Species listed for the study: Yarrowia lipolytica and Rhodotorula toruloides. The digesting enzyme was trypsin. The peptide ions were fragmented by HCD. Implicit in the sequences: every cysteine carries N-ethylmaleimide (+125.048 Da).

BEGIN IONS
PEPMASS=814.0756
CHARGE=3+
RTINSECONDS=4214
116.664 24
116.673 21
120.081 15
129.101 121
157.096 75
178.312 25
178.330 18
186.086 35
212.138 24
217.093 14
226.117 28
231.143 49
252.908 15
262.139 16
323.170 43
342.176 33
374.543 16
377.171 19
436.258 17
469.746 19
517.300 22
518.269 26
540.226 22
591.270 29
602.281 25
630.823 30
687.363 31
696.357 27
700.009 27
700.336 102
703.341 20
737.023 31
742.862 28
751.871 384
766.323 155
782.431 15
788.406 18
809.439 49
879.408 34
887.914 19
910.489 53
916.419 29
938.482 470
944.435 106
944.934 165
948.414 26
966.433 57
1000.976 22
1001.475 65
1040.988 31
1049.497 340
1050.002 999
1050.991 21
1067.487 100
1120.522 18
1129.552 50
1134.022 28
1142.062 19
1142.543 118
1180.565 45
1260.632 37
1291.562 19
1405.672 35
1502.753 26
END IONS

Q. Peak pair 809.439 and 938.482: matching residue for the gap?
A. The difference is 129.043, which corresponds to glutamate (E), residue mass 129.043.

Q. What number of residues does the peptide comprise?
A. 21 residues.

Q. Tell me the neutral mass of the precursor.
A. It comes to 2439.205 Da, via (m/z − 1.00728) × 3.

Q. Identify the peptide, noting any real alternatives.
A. RPWQGALEPPQLTSLPEYDDK
P(correct): 99%
Competing matches: none

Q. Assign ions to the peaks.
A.
y2: 262.14
y3: 377.17
y4: 540.23
y6: 766.32
y7: 879.41
y8: 966.43
y9: 1067.49
y10: 1180.57
y12: 1405.67
y12(2+): 703.34
y13: 1502.75
y13(2+): 751.87
y18(2+): 1000.98
y20(2+): 1142.54
b6: 696.36
b7: 809.44
b8: 938.48
b8(2+): 469.75
b9(2+): 518.27
b11: 1260.63
b11(2+): 630.82
b12(2+): 687.36
y1-H2O: 129.10
y8-H2O: 948.41
y9-H2O: 1049.50
y13-H2O(2+): 742.86
a8: 910.49
QG internal: 186.09
PQ internal: 226.12
PPQ internal: 323.17